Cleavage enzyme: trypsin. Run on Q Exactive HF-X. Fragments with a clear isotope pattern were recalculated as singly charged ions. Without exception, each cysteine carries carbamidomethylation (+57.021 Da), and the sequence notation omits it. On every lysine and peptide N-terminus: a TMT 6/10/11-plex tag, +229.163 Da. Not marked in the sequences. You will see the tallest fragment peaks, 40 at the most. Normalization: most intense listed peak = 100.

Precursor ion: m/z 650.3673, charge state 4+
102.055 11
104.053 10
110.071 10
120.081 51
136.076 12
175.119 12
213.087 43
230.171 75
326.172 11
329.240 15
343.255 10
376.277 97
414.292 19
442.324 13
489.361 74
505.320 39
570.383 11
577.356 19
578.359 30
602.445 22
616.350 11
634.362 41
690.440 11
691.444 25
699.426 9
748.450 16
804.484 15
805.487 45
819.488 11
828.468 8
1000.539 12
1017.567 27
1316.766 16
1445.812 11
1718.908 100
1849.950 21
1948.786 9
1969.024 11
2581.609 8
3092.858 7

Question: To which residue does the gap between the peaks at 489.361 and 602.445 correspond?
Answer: The separation is 113.084, consistent with leucine or isoleucine (L/I) at residue mass 113.084.

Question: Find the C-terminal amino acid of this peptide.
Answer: Lysine, i.e. K.

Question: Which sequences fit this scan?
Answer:
1. VLQEEMKEGTDMFIIK (high, 99%)

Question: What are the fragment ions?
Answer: 1718.908 is b11, 376.277 is y1, 230.171 is whole tag, 489.361 is y2, 120.081 is immonium F, 602.445 is y3, 1849.950 is b12, 1316.766 is b7, 329.240 is b1, 442.324 is b2, 570.383 is b3, 1445.812 is b8, 102.055 is immonium E, 104.053 is immonium M, 699.426 is b4, 828.468 is b5

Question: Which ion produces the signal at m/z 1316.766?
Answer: m/z 1316.766 represents b7, namely the first 7 residues (VLQEEMK), charge 1+.

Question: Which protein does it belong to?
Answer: Elongation factor-like GTPase 1 (EFL1, Q7Z2Z2), residues 1010 to 1025.